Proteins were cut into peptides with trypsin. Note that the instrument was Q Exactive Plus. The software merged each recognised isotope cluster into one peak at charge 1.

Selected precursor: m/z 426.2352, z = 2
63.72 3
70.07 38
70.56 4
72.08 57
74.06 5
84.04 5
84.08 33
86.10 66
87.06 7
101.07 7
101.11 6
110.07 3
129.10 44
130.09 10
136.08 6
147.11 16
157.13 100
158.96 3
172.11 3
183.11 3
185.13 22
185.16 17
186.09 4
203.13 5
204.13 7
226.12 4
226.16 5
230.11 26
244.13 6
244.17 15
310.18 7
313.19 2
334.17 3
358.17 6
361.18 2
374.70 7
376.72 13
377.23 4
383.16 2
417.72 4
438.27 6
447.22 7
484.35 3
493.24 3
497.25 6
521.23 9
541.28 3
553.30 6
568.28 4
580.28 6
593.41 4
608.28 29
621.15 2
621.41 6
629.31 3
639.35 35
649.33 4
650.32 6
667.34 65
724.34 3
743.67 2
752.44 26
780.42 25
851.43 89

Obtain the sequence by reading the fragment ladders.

Neutral precursor mass: 850.456 Da, from m/z 426.2352 at charge 2+.

y series, C-terminal residue first, counted from water plus a proton (19.018):
y1 147.11: +128.09 = K
y2 310.18: +163.07 = Y
y3 438.27: +128.09 = K
y4 553.30: +115.03 = D
y5 667.34: +114.04 = N
y6 780.42: +113.08 = L/I
Intact peptide (MH+) less the final y ion: 71.04 = A

So the match is ALNDKYK, and its mass works out to 850.455 Da. Note that the steps do not separate L from I.

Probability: 99%
Ions assigned: 147.11 is y1, 310.18 is y2, 438.27 is y3, 553.30 is y4, 667.34 is y5, 334.17 is y5²⁺, 780.42 is y6, 185.13 is b2, 129.10 is y1-H2O, 130.09 is y1-NH3, 649.33 is y5-H2O, 650.32 is y5-NH3, 157.13 is a2, 417.72 is parent-NH3²⁺, 358.17 is internal-NDK, 521.23 is internal-NDKY, 84.08 is immonium K-NH3, 86.10 is immonium L/I, 87.06 is immonium N, 101.11 is immonium K, 136.08 is immonium Y